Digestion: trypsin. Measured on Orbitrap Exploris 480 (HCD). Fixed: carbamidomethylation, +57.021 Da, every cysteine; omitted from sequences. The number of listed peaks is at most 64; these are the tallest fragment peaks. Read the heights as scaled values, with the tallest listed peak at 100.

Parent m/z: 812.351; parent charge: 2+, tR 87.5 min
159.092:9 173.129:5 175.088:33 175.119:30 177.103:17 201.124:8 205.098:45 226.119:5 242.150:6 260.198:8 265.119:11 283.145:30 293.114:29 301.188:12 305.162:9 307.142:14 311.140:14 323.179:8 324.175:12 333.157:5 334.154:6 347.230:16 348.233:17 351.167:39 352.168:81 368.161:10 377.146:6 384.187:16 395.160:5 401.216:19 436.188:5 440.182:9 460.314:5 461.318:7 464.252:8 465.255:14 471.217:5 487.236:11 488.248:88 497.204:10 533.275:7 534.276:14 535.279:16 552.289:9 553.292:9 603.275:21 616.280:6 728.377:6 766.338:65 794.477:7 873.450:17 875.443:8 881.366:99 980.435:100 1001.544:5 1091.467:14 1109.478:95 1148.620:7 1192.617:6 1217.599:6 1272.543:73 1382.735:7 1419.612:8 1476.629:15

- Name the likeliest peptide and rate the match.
  FGFYEVDYDSPER (0.99)

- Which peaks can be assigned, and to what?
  {"y1": 175.12, "y3": 401.22, "y4": 488.25, "y5": 603.28, "y6": 766.34, "y7": 881.37, "y8": 980.44, "y9": 1109.48, "y10": 1272.54, "y11": 1419.61, "y12": 1476.63, "b2": 205.10, "b3": 352.17, "y3-NH3": 384.19, "y4-NH3": 471.22, "y9-H2O": 1091.47, "b3-H2O": 334.15, "a2": 177.10, "a3": 324.18, "internal YE-CO": 265.12, "internal FY-CO": 283.15, "internal YE": 293.11, "internal FY": 311.14, "internal GFY": 368.16, "internal FYE": 440.18, "internal GFYE": 497.20}